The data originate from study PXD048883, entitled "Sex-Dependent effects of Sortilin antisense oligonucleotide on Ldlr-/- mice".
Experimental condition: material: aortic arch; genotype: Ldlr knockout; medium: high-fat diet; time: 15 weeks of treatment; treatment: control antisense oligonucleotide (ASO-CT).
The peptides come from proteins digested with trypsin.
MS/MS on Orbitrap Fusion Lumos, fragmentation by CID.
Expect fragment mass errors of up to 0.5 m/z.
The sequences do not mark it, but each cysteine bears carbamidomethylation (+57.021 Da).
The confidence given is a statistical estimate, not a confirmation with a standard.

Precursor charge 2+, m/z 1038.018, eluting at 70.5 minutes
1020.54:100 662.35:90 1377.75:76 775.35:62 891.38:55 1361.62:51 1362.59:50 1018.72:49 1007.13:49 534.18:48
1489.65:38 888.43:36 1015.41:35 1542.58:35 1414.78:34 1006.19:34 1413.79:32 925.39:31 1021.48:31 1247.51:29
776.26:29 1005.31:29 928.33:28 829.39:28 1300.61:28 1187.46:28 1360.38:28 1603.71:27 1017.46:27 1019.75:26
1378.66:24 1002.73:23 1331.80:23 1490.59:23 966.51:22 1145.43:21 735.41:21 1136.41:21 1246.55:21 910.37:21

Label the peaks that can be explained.
534.18  y4
662.35  y5
775.35  y6
888.43  y7
1017.46  y8
1145.43  y9
1246.55  y10
1361.62  y11
1489.65  y12
829.39  b8
1187.46  b11
1300.61  b12
1413.79  b13
776.26  y6 M+1
1362.59  y11 M+1
1414.78  b13 M+1
1490.59  y12 M+1

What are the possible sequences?
SLGSQLQDTQELLQEETR (confidence 0.99)

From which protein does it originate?
Myosin-11 (Myh11, O08638), residues 1312 to 1329.

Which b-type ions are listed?
b8, b11, b12 and b13.

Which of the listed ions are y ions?
y4, y5, y6, y7, y8, y9, y10, y11 and y12.

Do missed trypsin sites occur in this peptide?
None were missed.